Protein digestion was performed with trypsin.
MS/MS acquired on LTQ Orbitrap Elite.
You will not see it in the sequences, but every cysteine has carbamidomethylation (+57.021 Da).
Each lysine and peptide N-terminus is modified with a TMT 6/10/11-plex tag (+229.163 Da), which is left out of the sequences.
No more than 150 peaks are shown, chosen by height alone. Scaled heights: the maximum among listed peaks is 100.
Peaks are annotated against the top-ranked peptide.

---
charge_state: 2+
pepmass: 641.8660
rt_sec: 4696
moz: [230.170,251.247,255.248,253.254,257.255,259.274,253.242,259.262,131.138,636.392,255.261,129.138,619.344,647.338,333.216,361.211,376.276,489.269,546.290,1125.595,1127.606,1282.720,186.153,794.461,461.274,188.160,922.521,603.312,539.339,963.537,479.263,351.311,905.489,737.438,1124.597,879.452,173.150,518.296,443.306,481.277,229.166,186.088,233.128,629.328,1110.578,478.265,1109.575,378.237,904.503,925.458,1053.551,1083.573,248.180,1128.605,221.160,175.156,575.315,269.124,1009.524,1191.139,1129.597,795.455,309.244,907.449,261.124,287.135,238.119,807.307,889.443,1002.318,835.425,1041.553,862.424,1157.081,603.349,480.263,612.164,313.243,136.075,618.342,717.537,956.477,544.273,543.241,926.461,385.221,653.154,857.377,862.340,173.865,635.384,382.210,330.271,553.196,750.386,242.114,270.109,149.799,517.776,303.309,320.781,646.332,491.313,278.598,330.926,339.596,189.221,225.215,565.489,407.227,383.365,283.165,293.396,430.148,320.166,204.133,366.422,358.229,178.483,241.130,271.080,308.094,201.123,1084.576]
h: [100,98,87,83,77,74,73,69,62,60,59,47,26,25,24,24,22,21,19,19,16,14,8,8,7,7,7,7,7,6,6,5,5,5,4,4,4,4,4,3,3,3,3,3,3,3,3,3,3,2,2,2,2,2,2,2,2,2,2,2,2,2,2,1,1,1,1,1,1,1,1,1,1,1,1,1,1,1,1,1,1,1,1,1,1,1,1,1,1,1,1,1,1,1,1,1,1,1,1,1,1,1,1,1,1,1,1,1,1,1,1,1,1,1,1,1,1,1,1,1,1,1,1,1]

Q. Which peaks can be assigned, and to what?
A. 230.170 [tag ion], 131.138 [reporter ion], 636.392 [y3], 129.138 [reporter ion], 619.344 [a4], 647.338 [b4], 333.216 [a1], 361.211 [b1], 376.276 [y1], 489.269 [b2], 546.290 [b3], 1282.720 [prec], 794.461 [y5], 461.274 [a2], 922.521 [y6], 539.339 [y2], 905.489 [y6-NH3], 737.438 [y4], 518.296 [a3], 629.328 [b4-H2O], 904.503 [y6-H2O], 269.124 [QGT-H2O internal], 907.449 [b6], 287.135 [QGT internal], 889.443 [b6-H2O], 136.075 [Imm-Y]

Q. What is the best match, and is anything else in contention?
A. MQGTPYK
Probability: 99%